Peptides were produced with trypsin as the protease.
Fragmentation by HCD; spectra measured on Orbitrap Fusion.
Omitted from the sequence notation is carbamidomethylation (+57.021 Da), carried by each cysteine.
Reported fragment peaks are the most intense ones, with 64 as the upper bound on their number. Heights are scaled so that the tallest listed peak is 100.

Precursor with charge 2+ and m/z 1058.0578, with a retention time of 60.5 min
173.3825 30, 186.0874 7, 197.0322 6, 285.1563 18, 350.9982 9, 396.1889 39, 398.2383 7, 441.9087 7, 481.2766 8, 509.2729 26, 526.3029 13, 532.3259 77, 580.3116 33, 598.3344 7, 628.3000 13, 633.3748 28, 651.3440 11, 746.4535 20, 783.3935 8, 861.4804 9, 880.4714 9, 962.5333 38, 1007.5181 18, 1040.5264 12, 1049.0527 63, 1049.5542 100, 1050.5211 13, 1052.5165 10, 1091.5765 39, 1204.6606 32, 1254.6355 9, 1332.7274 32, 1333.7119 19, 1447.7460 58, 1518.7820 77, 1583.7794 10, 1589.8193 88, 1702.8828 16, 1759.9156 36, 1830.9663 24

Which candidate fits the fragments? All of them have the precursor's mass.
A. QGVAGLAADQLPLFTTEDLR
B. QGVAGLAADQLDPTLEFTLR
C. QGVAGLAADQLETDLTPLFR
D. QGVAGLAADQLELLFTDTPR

Answer: C

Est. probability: 99%
Fragment assignments: b2 = 186.0874, b3 = 285.1563, b5-17 = 396.1889, b6-17 = 509.2729, b6 = 526.3029, y4 = 532.3259, b7-17 = 580.3116, y5 = 633.3748, b8-17 = 651.3440, y6 = 746.4535, b9 = 783.3935, y7 = 861.4804, y16^2 = 880.4714, y8 = 962.5333, b11-17 = 1007.5181, p-18^2 = 1049.0527, p-17^2 = 1049.5542, y9 = 1091.5765, y10 = 1204.6606, b13 = 1254.6355, y11 = 1332.7274, y12 = 1447.7460, y13 = 1518.7820, b16 = 1583.7794, y14 = 1589.8193, y16 = 1759.9156, y17 = 1830.9663